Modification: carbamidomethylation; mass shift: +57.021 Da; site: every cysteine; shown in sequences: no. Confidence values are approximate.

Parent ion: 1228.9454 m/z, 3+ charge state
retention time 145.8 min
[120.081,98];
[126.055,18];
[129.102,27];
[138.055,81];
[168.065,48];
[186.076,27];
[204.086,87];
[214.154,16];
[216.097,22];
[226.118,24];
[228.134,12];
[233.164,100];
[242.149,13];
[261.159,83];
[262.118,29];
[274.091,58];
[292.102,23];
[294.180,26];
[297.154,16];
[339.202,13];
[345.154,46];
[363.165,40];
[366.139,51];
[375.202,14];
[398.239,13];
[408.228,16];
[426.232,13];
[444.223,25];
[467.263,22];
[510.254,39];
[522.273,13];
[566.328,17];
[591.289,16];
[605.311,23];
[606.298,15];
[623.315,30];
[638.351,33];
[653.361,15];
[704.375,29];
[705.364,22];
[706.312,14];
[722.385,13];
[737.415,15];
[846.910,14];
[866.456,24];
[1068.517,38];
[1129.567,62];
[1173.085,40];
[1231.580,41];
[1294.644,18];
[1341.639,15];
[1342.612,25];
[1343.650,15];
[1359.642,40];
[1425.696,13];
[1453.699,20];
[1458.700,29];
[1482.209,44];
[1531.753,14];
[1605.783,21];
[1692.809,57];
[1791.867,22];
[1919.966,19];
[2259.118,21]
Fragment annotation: 233.164 = a2 | 120.081 = Imm-F | 261.159 = b2 | 1129.567 = y20++ | 1692.809 = y14 | 345.154 = internal FNT-H2O | 1482.209 = y27++ | 1231.580 = y10 | 1173.085 = y21++ | 363.165 = internal FNT | 1359.642 = y11 | 510.254 = y4 | 1068.517 = y9 | 638.351 = y5 | 623.315 = b5 | 262.118 = internal FN | 704.375 = b6-H2O | 1458.700 = y12 | 129.102 = y1-H2O | 294.180 = y2 | 1342.612 = y11-NH3 | 226.118 = internal PAG | 866.456 = y7 | 605.311 = b5-H2O | 216.097 = internal NT | 467.263 = internal PAGIQ | 1791.867 = y15 | 705.364 = b6-NH3 | 1605.783 = y13 | 1453.699 = y26++ | 1919.966 = y16 | 566.328 = internal PAGIQV | 214.154 = internal IQ-CO | 408.228 = b3 | 737.415 = y6 | 606.298 = b5-NH3 | 1341.639 = y11-H2O | 375.202 = internal IFN | 846.910 = y14++ | 1531.753 = y28++ | 398.239 = internal GIQV | 722.385 = b6 | 339.202 = internal PAGI | 522.273 = b4 | 242.149 = internal IQ | 228.134 = internal QV
ID: FIFNTVGGFDEISPAGIQVSFVQYSDEVKSEFK
Assignment confidence: high, 99%
Next best: none in contention
Modifications: none
Molecular formula: C171H250N38O53
Calculated monoisotopic mass: 3683.8035 Da
Precursor mass error: +2.9 ppm
Intensity explained: 71%

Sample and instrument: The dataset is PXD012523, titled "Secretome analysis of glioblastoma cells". The sample material stems from Homo sapiens. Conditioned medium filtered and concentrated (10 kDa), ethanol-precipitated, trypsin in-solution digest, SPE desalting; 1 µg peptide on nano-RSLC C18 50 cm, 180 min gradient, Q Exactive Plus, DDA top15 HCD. Sample conditions: strain: LN308 glioblastoma cell line; material: conditioned medium (secretome); medium: serum-free DMEM; extract: ethanol-precipitated proteins, tryptic digest. Digestion enzyme: trypsin. Fragmented using HCD.